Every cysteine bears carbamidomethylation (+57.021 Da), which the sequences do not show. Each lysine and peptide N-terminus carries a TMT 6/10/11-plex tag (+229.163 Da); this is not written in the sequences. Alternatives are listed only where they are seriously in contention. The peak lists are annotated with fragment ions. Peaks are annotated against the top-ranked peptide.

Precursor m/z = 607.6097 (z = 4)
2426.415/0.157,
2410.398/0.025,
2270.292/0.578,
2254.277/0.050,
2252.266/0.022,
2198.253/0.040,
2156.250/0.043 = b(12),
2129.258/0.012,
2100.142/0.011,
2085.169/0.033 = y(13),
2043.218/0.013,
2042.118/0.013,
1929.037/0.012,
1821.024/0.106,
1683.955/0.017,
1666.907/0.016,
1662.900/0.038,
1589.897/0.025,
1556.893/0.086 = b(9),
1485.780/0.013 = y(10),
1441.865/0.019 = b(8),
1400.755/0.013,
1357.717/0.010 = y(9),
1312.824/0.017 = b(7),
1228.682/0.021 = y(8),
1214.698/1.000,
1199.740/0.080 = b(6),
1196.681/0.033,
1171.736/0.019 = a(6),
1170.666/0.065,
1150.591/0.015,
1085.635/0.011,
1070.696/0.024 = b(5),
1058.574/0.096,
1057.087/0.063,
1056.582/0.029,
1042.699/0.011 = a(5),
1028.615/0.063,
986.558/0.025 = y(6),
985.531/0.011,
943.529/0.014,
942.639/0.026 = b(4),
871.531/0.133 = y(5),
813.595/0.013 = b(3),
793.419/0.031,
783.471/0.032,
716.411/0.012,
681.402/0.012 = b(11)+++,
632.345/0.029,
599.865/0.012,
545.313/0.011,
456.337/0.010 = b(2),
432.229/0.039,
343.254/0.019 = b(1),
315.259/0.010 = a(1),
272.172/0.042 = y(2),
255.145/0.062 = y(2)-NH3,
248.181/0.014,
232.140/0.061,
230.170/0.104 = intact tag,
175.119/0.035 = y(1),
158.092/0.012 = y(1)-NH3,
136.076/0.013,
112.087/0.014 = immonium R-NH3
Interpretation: LLKEQEIEDQKNPR (confidence 99%)
PTMs: only the fixed ones; Molecular formula: C98[13C]12H186N25[15N]3O32; Theoretical neutral mass: 2426.4102 Da; Precursor mass error: -0.2 ppm; Matched intensity: 24%; Backbone bonds with an ion: 12 of 13; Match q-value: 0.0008; Taxon: Homo sapiens; Neutral mass: 2426.410 Da; Order taken from the database: Q10-K11

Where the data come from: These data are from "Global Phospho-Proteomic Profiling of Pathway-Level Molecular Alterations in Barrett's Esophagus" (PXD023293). The biological material was derived from Homo sapiens. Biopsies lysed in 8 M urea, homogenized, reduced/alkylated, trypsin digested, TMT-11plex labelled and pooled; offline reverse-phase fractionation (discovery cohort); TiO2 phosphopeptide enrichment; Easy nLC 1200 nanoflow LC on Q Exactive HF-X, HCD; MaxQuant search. Peptides were produced with trypsin as the protease. Acquisition instrument: Q Exactive HF-X. Note that fragments of known charge are reported as if singly charged.